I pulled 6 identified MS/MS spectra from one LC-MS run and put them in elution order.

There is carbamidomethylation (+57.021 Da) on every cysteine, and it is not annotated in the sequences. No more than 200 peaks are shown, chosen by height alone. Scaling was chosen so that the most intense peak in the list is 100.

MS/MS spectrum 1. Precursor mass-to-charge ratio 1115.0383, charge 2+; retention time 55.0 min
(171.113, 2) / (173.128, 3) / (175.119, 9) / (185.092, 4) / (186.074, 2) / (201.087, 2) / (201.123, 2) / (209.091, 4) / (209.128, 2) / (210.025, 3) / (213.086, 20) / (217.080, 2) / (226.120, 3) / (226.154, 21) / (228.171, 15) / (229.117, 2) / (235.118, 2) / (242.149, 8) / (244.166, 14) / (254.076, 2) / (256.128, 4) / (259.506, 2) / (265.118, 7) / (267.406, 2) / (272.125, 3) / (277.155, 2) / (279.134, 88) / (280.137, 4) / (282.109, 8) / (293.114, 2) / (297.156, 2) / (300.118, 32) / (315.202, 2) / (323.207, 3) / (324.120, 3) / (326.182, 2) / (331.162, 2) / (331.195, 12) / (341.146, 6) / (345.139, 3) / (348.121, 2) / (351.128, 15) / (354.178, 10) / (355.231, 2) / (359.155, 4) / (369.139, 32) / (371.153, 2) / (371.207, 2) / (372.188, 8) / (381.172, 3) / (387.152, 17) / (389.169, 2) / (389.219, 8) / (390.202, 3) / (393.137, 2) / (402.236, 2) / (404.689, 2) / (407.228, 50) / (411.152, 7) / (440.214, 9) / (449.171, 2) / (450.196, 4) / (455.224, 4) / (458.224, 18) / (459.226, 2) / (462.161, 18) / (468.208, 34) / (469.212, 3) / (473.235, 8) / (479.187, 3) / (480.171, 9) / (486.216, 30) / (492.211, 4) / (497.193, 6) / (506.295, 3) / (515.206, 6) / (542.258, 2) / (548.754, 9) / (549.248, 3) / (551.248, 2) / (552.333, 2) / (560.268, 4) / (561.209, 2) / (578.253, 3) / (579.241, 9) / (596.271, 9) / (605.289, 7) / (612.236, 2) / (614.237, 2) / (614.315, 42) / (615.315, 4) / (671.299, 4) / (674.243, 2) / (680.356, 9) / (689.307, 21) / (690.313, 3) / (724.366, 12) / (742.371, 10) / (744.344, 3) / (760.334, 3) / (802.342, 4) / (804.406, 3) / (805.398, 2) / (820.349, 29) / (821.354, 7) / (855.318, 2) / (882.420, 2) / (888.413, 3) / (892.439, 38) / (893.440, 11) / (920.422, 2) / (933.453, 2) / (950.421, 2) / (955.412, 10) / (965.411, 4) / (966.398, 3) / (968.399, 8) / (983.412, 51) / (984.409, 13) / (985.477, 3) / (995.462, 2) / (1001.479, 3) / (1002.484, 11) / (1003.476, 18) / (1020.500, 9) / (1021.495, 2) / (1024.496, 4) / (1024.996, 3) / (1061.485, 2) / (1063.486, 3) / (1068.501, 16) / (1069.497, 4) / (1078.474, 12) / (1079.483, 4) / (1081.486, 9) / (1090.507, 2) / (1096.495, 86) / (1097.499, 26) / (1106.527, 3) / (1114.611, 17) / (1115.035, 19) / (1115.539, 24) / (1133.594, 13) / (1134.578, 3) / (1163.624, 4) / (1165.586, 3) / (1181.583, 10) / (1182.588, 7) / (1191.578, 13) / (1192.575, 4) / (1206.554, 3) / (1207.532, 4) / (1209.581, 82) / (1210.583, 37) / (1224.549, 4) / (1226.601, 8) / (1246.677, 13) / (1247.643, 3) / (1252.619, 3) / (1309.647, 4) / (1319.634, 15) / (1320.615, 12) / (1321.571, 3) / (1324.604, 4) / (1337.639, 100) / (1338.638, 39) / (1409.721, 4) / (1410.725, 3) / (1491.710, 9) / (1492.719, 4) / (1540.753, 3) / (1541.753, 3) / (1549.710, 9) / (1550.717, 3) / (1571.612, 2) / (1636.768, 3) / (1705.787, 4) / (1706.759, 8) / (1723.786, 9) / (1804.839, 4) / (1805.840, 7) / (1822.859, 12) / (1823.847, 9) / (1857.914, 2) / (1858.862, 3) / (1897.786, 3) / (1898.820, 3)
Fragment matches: PD-CO internal = 185.092, PD internal = 213.086, SE internal = 217.080, b3-NH3 = 226.120, KP internal = 226.154, VK internal = 228.171, IQ internal = 242.149, YL internal = 277.155, y2 = 279.134, y2 M+1 = 280.137, PDS-H2O internal = 282.109, PDS internal = 300.118, SVK internal = 315.202, QPD internal = 341.146, GGET internal = 345.139, SEM internal = 348.121, b4-H2O = 354.178, LIQ internal = 355.231, b4 = 372.188, PDSS internal = 387.152, DSSV internal = 389.169, y3-H2O = 389.219, y3-NH3 = 390.202, SSVK internal = 402.236, y3 = 407.228, TSEM internal = 449.171, b5-H2O = 455.224, b5 = 473.235, PDSSV internal = 486.216, y4 = 506.295, b6-H2O = 542.258, b10^2+ = 548.754, b6 = 560.268, b11^2+ = 605.289, PDSSVK internal = 614.315, PDSSVK internal M+1 = 615.315, b7-H2O = 671.299, y6 = 680.356, b7 = 689.307, b7 M+1 = 690.313, b8-H2O = 802.342, b8 = 820.349, b8 M+1 = 821.354, y8 = 892.439, y8 M+1 = 893.440, a9 = 955.412, b9-H2O = 965.411, b9-NH3 = 966.398, b9 = 983.412, b9 M+1 = 984.409, y9-H2O = 1002.484, y9-NH3 = 1003.476, y9 = 1020.500, y9 M+1 = 1021.495, b19^2+ = 1024.496, b19^2+ M+1 = 1024.996, a10 = 1068.501, a10 M+1 = 1069.497, b10-H2O = 1078.474, b10-H2O M+1 = 1079.483, b10 = 1096.495, b10 M+1 = 1097.499, precursor-NH3^2+ = 1106.527, precursor^2+ = 1115.035, precursor^2+ M+1 = 1115.539, y10 = 1133.594, a11 = 1181.583, a11 M+1 = 1182.588, b11-H2O = 1191.578, b11-H2O M+1 = 1192.575, b11 = 1209.581, b11 M+1 = 1210.583, y11 = 1246.677, a12 = 1309.647, b12-H2O = 1319.634, b12-NH3 = 1320.615, b12 = 1337.639, b12 M+1 = 1338.638, y12 = 1409.721, y12 M+1 = 1410.725, y13 = 1540.753, y13 M+1 = 1541.753, b14 = 1549.710, b14 M+1 = 1550.717, b15 = 1636.768, b16-H2O = 1705.787, b16-NH3 = 1706.759, b16 = 1723.786, b17-H2O = 1804.839, b17-NH3 = 1805.840, b17 = 1822.859, b17 M+1 = 1823.847, y16 = 1857.914
Proposed peptides:
  KGGETSEMYLIQPDSSVKPY, confident, 99%
Mods: none
Calculated mass: 2228.0671 Da
Error: -2.3 ppm
Protein match: Fibrinogen beta chain (FGB, P02675)
Residues: 247-266
Protein's organism: Homo sapiens

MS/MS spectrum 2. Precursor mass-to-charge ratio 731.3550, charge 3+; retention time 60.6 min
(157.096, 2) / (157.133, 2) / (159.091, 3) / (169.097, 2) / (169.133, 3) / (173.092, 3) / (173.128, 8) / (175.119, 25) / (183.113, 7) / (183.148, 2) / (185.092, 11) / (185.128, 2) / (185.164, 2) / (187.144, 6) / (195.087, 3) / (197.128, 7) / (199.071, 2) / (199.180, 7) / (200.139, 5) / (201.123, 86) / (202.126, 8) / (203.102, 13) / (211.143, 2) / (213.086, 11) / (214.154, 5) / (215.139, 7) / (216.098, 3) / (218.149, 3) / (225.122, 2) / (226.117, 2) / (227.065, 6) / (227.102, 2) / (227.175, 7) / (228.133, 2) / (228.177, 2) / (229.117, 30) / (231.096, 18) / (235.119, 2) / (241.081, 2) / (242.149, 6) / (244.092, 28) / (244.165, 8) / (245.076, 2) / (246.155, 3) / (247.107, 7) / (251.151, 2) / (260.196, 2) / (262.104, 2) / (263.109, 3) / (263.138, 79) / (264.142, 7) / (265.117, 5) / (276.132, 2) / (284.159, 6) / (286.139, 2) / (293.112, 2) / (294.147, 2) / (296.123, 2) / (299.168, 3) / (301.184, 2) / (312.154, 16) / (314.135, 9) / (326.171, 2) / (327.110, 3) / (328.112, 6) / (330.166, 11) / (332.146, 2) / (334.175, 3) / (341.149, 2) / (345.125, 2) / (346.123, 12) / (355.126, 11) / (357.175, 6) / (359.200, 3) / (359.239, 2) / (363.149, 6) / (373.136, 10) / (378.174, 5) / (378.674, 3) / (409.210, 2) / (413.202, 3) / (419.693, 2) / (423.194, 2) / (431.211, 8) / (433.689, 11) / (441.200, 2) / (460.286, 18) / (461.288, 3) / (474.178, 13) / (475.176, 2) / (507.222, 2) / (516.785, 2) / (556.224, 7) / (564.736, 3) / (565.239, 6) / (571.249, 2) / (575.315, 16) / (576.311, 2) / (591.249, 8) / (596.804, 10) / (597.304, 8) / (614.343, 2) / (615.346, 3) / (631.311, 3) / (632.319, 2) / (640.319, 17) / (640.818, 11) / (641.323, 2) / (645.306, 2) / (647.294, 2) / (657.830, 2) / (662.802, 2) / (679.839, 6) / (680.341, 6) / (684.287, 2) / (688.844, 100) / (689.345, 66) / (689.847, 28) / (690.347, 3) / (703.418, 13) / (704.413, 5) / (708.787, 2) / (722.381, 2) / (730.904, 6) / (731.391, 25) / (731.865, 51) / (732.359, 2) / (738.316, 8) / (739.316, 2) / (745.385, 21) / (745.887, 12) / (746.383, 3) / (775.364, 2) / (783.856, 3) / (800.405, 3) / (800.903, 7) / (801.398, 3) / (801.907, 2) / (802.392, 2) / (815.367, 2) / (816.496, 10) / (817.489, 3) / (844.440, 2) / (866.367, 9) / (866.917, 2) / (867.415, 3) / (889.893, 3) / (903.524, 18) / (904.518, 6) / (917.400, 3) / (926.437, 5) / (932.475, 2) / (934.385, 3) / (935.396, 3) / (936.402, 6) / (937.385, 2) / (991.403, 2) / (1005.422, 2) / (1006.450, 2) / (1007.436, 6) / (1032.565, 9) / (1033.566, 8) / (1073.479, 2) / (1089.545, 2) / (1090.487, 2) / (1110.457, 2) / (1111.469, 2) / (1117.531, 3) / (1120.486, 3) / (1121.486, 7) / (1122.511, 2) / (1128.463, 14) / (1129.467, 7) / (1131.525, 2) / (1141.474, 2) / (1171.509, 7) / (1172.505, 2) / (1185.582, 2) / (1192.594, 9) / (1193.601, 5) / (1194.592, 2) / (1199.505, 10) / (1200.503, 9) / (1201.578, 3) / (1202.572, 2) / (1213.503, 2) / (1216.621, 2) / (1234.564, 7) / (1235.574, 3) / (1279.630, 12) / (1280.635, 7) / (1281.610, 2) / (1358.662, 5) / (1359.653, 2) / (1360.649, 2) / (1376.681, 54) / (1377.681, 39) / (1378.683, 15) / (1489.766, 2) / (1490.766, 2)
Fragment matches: PS-CO internal = 157.096, IA-CO internal = 157.133, y1 = 175.119, LP-CO internal = 183.148, PS internal = 185.092, IA internal = 185.128, LT-CO internal = 187.144, LT-H2O internal = 197.128, a2 = 201.123, a2 M+1 = 202.126, TE-CO internal = 203.102, LP internal = 211.143, TE-H2O internal = 213.086, QL-CO internal = 214.154, LT internal = 215.139, DQ-CO internal = 216.098, ED-H2O internal = 227.065, b2 = 229.117, TE internal = 231.096, QL internal = 242.149, DQ internal = 244.092, ED internal = 245.076, y2 = 246.155, b3-H2O = 312.154, PSC-H2O internal = 327.110, TED-H2O internal = 328.112, b3 = 330.166, PSC internal = 345.125, TED internal = 346.123, EDQ-H2O internal = 355.126, DQL internal = 357.175, y3 = 359.239, EDQ internal = 373.136, b4-H2O = 441.200, y4 = 460.286, y4 M+1 = 461.288, y9^2+ = 516.785, b5-H2O = 556.224, y5 = 575.315, y10^2+ = 596.804, y10^2+ M+1 = 597.304, y11-H2O^2+ = 631.311, y11^2+ = 640.319, y11^2+ M+1 = 640.818, y11^2+ M+2 = 641.323, y12-H2O^2+ = 679.839, y12-H2O^2+ M+1 = 680.341, b6-H2O = 684.287, y12^2+ = 688.844, y12^2+ M+1 = 689.345, y12^2+ M+2 = 689.847, y12^2+ M+3 = 690.347, y13^2+ = 745.385, y13^2+ M+1 = 745.887, y13^2+ M+2 = 746.383, y14-H2O^2+ = 800.405, y14-NH3^2+ = 800.903, y14-NH3^2+ M+1 = 801.398, y14-NH3^2+ M+2 = 801.907, b7 = 815.367, y7 = 816.496, y8 = 903.524, y9 = 1032.565, y9 M+1 = 1033.566, b10-H2O = 1141.474, y10 = 1192.594, y10 M+1 = 1193.601, y11 = 1279.630, y11 M+1 = 1280.635, y12-H2O = 1358.662, y12 = 1376.681, y12 M+1 = 1377.681, y12 M+2 = 1378.683, y13 = 1489.766, y13 M+1 = 1490.766
Proposed peptides:
  DLTEDQLPSCESLKDTIAR with an M+1 precursor, fairly confident, 85%
Mods: only the fixed ones
Calculated mass: 2190.0474 Da
Protein match: Phosphoglycerate mutase 1 (PGAM1, P18669)
Residues: 144-162
Protein's organism: Homo sapiens

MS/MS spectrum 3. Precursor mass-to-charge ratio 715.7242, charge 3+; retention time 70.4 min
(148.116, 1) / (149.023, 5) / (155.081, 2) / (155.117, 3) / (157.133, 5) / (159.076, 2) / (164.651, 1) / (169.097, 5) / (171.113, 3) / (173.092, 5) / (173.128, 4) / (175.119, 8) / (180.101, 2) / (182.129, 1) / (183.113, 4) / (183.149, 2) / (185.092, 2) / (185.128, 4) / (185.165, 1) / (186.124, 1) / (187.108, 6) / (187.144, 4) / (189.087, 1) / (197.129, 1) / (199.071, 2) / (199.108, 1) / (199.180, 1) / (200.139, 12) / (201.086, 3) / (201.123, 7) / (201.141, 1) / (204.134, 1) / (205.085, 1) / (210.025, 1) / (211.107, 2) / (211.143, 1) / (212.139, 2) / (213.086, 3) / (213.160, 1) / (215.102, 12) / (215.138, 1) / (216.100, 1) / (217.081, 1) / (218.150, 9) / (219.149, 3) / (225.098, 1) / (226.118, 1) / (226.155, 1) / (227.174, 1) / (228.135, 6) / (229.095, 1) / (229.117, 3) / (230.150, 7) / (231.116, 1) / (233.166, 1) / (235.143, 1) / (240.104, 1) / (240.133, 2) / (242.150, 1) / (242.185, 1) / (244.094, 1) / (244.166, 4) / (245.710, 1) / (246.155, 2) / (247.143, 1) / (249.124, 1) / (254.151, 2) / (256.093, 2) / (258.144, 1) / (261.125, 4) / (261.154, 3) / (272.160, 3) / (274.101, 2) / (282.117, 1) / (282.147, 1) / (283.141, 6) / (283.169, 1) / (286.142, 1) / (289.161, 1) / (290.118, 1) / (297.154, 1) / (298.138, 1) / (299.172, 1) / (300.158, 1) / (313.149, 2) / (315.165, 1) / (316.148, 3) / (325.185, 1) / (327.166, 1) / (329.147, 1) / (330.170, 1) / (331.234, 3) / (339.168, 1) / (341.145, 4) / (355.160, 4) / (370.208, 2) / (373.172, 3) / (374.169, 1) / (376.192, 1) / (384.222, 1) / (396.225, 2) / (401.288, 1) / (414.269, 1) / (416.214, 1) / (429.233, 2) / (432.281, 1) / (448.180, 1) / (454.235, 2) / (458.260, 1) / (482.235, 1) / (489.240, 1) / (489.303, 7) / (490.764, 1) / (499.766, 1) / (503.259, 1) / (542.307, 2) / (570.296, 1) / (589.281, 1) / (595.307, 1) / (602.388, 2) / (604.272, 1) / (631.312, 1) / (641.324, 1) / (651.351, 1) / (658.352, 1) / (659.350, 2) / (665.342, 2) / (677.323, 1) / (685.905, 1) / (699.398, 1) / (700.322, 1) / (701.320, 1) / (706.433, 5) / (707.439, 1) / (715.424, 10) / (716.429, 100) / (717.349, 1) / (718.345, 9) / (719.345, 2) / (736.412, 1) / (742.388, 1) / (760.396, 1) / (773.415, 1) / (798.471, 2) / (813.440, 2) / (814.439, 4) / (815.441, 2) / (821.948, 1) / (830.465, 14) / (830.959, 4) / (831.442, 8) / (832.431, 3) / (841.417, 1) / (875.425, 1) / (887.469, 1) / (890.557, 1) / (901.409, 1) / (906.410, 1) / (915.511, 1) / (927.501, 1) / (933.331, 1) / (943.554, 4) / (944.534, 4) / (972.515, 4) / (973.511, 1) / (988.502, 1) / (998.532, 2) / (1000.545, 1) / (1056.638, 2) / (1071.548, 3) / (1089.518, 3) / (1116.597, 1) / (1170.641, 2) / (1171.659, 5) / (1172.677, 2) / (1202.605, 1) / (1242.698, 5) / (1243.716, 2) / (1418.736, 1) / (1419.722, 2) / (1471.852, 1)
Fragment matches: a2 = 187.108, y2-H2O = 200.139, y2-NH3 = 201.123, y2-H2O M+1 = 201.141, b2 = 215.102, y2 = 218.150, GIG internal = 228.135, TGI-H2O internal = 254.151, DTG-H2O internal = 256.093, TGI internal = 272.160, DTG internal = 274.101, GMT internal = 290.118, b3-H2O = 298.138, KAD internal = 315.165, b3 = 316.148, y3 = 331.234, b4-H2O = 355.160, b4 = 373.172, y4-H2O = 414.269, TKAD internal = 416.214, y4 = 432.281, y5 = 489.303, y6 = 602.388, b13^2+ = 658.352, y13^2+ = 685.905, y7-NH3 = 699.398, y8-NH3 = 813.440, y16-NH3^2+ = 821.948, y8 = 830.465, y18^2+ = 915.511, y9 = 943.554, y10 = 1056.638, b11 = 1089.518, y11 = 1171.659, b12 = 1202.605, y12 = 1242.698, y14 = 1471.852
Proposed peptides:
  VDTGIGMTKADLINNLGTIAK, confident, 99%
Mods: none
Calculated mass: 2144.1511 Da
Error: -0.2 ppm

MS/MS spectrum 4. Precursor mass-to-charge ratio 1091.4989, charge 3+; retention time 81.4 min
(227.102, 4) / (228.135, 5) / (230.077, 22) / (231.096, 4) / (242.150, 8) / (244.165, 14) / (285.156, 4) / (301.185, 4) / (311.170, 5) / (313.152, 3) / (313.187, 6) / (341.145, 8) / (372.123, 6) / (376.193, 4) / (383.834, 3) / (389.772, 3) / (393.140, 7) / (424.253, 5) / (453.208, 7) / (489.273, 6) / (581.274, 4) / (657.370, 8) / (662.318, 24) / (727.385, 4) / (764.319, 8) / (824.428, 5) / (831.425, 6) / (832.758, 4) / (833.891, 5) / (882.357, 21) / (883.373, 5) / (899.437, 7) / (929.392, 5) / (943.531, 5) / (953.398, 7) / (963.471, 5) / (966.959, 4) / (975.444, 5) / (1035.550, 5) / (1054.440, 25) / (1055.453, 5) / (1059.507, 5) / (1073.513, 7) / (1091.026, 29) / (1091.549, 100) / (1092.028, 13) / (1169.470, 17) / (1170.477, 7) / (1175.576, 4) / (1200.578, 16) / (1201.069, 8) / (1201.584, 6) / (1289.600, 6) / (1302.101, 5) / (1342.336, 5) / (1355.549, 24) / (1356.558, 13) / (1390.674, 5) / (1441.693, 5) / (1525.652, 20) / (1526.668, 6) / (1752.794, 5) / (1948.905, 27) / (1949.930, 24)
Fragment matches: NL internal = 228.135, b2 = 230.077, ANV internal = 285.156, PVN internal = 311.170, SKP internal = 313.187, b3 = 393.140, PVNL internal = 424.253, y3 = 453.208, b7 = 764.319, y7 = 882.357, y8 = 953.398, y9 = 1054.440, y9 M+1 = 1055.453, y19-H2O^2+ = 1073.513, y10 = 1169.470, y10 M+1 = 1170.477, y11 = 1355.549, y11 M+1 = 1356.558, y13 = 1525.652, y13 M+1 = 1526.668, y15 = 1752.794, y17 = 1948.905
Proposed peptides:
  DNYSANVMVDSKPVNLGLWDTAGQEDYDR, fairly confident, 90%
Mods: none
Calculated mass: 3271.4728 Da
Error: +0.6 ppm
Protein match: Ras-related C3 botulinum toxin substrate 2 (RAC2, P15153)
Residues: 38-66
Protein's organism: Homo sapiens

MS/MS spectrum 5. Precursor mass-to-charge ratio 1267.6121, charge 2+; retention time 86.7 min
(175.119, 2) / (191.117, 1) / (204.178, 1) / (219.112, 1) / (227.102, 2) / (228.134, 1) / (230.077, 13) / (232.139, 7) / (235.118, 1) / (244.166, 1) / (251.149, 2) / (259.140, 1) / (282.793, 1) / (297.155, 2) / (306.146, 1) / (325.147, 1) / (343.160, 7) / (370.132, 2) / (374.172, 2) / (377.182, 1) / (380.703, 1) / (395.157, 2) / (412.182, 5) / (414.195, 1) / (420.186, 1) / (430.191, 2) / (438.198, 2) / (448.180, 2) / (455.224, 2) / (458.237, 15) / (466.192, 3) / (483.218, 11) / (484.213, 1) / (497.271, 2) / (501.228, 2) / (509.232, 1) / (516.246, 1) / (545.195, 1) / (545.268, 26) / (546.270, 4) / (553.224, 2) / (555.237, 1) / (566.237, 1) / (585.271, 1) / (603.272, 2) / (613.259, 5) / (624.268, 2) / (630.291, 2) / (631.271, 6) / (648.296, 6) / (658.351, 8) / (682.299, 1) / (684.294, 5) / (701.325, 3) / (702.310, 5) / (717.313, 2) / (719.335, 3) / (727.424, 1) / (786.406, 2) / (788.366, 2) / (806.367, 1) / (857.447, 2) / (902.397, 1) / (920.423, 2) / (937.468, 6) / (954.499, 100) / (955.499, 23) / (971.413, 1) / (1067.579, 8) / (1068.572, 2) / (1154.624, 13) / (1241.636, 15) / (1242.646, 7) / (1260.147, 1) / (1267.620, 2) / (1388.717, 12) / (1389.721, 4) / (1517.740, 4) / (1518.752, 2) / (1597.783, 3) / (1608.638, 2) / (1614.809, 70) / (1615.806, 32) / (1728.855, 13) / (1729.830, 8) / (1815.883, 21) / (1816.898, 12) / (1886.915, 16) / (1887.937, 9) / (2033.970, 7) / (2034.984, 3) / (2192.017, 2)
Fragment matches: y1 = 175.119, AF-CO internal = 191.117, AF internal = 219.112, PE internal = 227.102, NL internal = 228.134, b2 = 230.077, y2 = 232.139, PAQ internal = 297.155, SAF internal = 306.146, b3-H2O = 325.147, b3 = 343.160, PEF internal = 374.172, SAFA internal = 377.182, b4-H2O = 412.182, FASN internal = 420.186, b4 = 430.191, y4 = 458.237, b5-H2O = 483.218, PAQIS internal = 497.271, b5 = 501.228, y5 = 545.268, y5 M+1 = 546.270, b6-H2O = 630.291, b6-NH3 = 631.271, b6 = 648.296, y6 = 658.351, b7-H2O = 701.325, b7-NH3 = 702.310, b7 = 719.335, y7 = 786.406, b8-H2O = 788.366, b8 = 806.367, y8 = 857.447, b9-H2O = 902.397, y9-NH3 = 937.468, y9 = 954.499, y9 M+1 = 955.499, y10 = 1067.579, y11 = 1154.624, y12 = 1241.636, y12 M+1 = 1242.646, y13 = 1388.717, y13 M+1 = 1389.721, y14 = 1517.740, y14 M+1 = 1518.752, y15-NH3 = 1597.783, y15 = 1614.809, y15 M+1 = 1615.806, y16 = 1728.855, y17 = 1815.883, y17 M+1 = 1816.898, y18 = 1886.915, y19 = 2033.970, y19 M+1 = 2034.984
Proposed peptides:
  DNLSAFASNPEFSSIPAQISPEGR, confident, 99%
Mods: none
Calculated mass: 2533.2085 Da
Error: +0.5 ppm
Protein match: Talin-1 (TLN1, Q9Y490)
Residues: 1570-1593
Protein's organism: Homo sapiens

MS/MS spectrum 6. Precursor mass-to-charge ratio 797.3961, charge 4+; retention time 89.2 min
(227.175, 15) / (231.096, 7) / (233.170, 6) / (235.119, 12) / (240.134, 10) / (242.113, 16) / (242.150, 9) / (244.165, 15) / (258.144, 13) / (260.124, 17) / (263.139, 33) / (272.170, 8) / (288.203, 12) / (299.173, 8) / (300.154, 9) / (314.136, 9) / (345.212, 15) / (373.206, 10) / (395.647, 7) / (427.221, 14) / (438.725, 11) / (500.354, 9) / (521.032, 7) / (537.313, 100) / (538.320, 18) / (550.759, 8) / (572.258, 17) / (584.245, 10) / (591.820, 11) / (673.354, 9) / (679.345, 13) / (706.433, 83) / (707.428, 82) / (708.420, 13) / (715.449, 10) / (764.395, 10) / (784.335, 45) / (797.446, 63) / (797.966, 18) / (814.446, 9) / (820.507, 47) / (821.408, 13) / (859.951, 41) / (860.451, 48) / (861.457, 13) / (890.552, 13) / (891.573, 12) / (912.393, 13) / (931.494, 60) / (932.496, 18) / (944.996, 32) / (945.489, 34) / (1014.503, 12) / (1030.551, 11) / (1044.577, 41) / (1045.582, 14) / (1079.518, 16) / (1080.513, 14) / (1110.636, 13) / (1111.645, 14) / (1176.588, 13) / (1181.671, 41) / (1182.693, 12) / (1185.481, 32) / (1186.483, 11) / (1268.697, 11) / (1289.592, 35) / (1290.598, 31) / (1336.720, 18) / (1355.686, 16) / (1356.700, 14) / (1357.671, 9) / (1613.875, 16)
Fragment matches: GLS-H2O internal = 240.134, GLS internal = 258.144, y2 = 263.139, IAN internal = 299.173, b4 = 572.258, b10-H2O^2+ = 584.245, b6 = 784.335, y15^2+ = 859.951, y7 = 860.451, y7 M+1 = 861.457, b7 = 912.393, y8 = 931.494, y8 M+1 = 932.496, y17^2+ = 944.996, y9 = 1044.577, y9 M+1 = 1045.582, b10 = 1185.481, b10 M+1 = 1186.483, y11 = 1268.697, y12 = 1355.686, y12 M+1 = 1356.700, y14-H2O = 1613.875
Proposed peptides:
  NWRDPDQTDGLGLSYLSSHIANVERVPF, fairly confident, 90%
Mods: none
Calculated mass: 3185.5530 Da
Error: +0.7 ppm
Protein match: Gelsolin (GSN, P06396)
Residues: 395-422
Protein's organism: Homo sapiens

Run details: Organism of origin: Homo sapiens. Proteomic study of a single rheumatoid arthritis patient with inadequate response to DMARDs, sampled before and after 4 months of IL6 receptor inhibition with tocilizumab. Five leukocyte populations (CD14, CD4, CD8, CD19, CD56) were isolated by positive enrichment and profiled, with three replicate runs per population and time point. The sample: clinical group: rheumatoid arthritis; material: CD8+ T cells; method: LC-MS/MS Q Exactive. Fragmented by HCD.